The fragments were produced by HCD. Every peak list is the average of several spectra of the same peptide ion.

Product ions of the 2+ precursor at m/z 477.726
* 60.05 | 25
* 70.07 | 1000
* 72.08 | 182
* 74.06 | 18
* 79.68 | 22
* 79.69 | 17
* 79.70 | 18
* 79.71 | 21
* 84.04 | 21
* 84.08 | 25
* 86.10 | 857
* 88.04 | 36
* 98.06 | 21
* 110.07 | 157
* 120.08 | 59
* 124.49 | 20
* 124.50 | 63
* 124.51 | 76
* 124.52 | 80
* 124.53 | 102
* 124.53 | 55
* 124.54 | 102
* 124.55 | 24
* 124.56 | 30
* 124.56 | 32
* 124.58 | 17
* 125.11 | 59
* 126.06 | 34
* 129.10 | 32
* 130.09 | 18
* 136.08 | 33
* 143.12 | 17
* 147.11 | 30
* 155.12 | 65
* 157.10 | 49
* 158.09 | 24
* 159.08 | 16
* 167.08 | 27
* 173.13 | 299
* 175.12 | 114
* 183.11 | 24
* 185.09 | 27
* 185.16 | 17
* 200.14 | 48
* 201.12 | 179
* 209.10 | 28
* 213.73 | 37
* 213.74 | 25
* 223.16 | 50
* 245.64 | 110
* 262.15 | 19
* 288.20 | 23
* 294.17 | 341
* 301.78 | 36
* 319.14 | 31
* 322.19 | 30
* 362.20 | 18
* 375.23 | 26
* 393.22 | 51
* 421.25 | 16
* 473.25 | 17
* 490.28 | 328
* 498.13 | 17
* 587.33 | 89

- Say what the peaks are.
  - 175.12: y1
- 322.19: y2
- 393.22: y3
- 490.28: y4
- 245.64: y4++
- 587.33: y5
- 294.17: y5++
- 201.12: b2
- 158.09: y1-NH3
- 473.25: y4-NH3
- 183.11: b2-H2O
- 60.05: a1
- 173.13: a2
- 70.07: imm. P
- 86.10: imm. L/I
- 120.08: imm. F

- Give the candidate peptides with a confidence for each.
  #1 SLS[Phospho]PPAFR (0.95)

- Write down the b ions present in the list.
  b2.

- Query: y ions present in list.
  y1, y2, y3, y4 and y5.

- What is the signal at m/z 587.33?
  Ion y5 is the peak at m/z 587.33: the last 5 residues (PPAFR), charge 1+.